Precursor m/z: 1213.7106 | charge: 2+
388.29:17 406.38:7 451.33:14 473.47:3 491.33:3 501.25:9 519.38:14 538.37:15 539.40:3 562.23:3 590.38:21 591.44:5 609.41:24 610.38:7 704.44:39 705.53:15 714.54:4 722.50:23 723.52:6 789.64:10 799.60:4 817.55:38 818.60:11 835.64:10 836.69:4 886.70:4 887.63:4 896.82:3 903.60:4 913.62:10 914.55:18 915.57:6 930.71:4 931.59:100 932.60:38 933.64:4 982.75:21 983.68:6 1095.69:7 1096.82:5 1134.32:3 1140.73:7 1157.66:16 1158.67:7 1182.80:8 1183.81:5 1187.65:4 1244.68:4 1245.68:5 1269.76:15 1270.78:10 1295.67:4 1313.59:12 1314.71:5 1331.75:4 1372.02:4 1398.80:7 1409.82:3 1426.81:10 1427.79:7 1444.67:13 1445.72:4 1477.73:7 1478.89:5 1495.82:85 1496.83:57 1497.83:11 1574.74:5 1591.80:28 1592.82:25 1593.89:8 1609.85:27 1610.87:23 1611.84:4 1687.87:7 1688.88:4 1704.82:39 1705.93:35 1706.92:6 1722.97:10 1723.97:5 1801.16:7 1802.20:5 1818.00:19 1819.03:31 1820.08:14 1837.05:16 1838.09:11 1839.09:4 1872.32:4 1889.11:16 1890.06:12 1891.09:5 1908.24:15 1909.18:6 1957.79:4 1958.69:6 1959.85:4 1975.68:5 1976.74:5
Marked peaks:
y1 +K[iTRAQ8plex] 451.33
y2 +S 538.37
y3 +A 609.41
y4 +I 722.50
y5 +I 835.64
y6 +F 982.75
y7 +L 1095.69
y8 +S 1182.80
y9 +S 1269.76
y10 +E 1398.80
y11 +P 1495.82
y12 +N 1609.85
y13 +L 1722.97
y14 +N 1837.05
y15 +A 1908.24
b1 +[iTRAQ8plex]-T 406.38
b2 +L 519.38
b3 +A 590.38
b4 +N 704.44
b5 +L 817.55
b6 +N 931.59
b8 +PE 1157.66
b9 +S 1244.68
b10 +S 1331.75
b11 +L 1444.67
b12 +F 1591.80
b13 +I 1704.82
b14 +I 1818.00
b15 +A 1889.11
y14-H2O 1819.03
b2-H2O 501.25
b5-H2O 799.60
b6-H2O 913.62
b6-NH3 914.55
b8-NH3 1140.73
b11-H2O 1426.81
b13-NH3 1687.87
b14-NH3 1801.16
a2 491.33
a5 789.64
a6 903.60
y2 isotope 539.40
y3 isotope 610.38
b4 isotope 705.53
y4 isotope 723.52
b5 isotope 818.60
y5 isotope 836.69
b6-NH3 isotope 915.57
b6 isotope 932.60
y6 isotope 983.68
y7 isotope 1096.82
b8 isotope 1158.67
y8 isotope 1183.81
y9 isotope 1270.78
b11 isotope 1445.72
y11 isotope 1496.83
b12 isotope 1592.82
y12 isotope 1610.87
b13-NH3 isotope 1688.88
b13 isotope 1705.93
y13 isotope 1723.97
b14-NH3 isotope 1802.20
y14-H2O isotope 1820.08
y14 isotope 1838.09
y15 isotope 1909.18
Likeliest peptide: [iTRAQ8plex]-TLANLNPESSLFIIASK[iTRAQ8plex] (99%)
Elemental formula: C96[13C]14H184N26[15N]2O32 | Monoisotopic mass: 2425.4042 Da | Explained intensity: 85% | Cleavages seen: 16 of 16 | Protein: Glucose-6-phosphate isomerase (Gpi, Q6P6V0) | Residues: 195-211

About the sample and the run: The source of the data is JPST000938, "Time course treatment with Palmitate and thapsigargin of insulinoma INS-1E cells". Biological source: Rattus rattus. Conditions of this sample: material: INS-1E insulinoma cells; strain: INS-1E. Proteolysis: trypsin. Measured on LTQ Orbitrap Velos (CID). Fragments were measured at unit resolution, so match them within 0.5 m/z.